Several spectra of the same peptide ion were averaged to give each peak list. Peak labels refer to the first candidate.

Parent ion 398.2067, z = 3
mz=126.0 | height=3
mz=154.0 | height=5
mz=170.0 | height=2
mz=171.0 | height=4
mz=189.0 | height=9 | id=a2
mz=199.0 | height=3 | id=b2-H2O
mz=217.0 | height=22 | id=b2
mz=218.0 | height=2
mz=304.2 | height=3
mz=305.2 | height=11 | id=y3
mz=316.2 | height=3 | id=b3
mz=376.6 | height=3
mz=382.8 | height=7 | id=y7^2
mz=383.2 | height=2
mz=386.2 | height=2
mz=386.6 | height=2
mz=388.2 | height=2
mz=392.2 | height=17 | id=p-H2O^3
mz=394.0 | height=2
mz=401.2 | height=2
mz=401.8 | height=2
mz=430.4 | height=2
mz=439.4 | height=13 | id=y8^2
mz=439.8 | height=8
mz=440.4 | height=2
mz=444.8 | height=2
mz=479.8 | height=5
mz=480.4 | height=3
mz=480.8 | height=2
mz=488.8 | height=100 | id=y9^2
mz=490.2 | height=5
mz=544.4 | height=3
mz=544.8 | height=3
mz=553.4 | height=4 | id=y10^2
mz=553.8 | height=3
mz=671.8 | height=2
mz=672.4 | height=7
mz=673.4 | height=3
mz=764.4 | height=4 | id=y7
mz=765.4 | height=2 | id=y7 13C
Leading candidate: SEVITDKDTGK
How sure: 99%
Modifications: none; Molecular formula: C49H85N13O21

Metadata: Biological source: Danio rerio. Dissociation method: CID. Low-resolution MS/MS; allow 0.5 m/z on fragment masses.